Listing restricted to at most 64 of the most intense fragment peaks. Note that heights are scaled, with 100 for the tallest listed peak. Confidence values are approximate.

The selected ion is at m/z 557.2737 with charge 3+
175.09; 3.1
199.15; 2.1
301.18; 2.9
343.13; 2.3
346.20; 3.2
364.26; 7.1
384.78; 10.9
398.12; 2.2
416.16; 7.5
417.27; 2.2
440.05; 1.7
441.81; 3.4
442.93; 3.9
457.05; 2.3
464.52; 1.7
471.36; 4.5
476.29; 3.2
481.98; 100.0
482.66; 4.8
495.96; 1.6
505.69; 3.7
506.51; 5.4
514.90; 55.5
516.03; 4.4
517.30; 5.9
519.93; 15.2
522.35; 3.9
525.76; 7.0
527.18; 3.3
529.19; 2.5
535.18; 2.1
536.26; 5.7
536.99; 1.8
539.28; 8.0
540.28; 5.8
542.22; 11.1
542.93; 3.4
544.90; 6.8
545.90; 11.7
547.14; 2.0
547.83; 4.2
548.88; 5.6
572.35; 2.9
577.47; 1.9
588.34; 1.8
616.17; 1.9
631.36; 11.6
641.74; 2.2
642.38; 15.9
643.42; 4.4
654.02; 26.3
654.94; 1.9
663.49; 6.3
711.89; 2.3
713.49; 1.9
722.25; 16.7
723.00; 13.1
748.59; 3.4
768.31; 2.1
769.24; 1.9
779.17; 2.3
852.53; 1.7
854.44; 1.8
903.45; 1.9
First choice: LLHYDPYHNINDR
Chance of being right: 99%
Monoisotopic mass: 1668.8009 Da; Mass error: -0.9 ppm; Cleavages seen: 9 of 12; Source protein: Prolyl endopeptidase-like (Tb07.26A24.30, Q57XB0); Protein positions: 691-703; Neutral mass: 1668.799 Da; Order not shown by the fragments: P6-Y7, I10-D12
Peak assignments:
ion	m/z
y1	175.09
y4	517.30
y5	631.36
y6	768.31
y6++	384.78
y8++	514.90
y9++	572.35
y10++	654.02
y11++	722.25
y11+++	481.98
y12+++	519.93
b3	364.26
b5	642.38
b12++	748.59
a2	199.15
b5 M+1	643.42

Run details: Species sampled: Trypanosoma brucei brucei TREU927. The sample: strain: TREU927; material: affinity-purified mitoribosomal small subunit assembly intermediate. The digesting enzyme was trypsin. These spectra were measured on LTQ Orbitrap Elite. Fragment masses are of low resolution, good to about 0.5 m/z.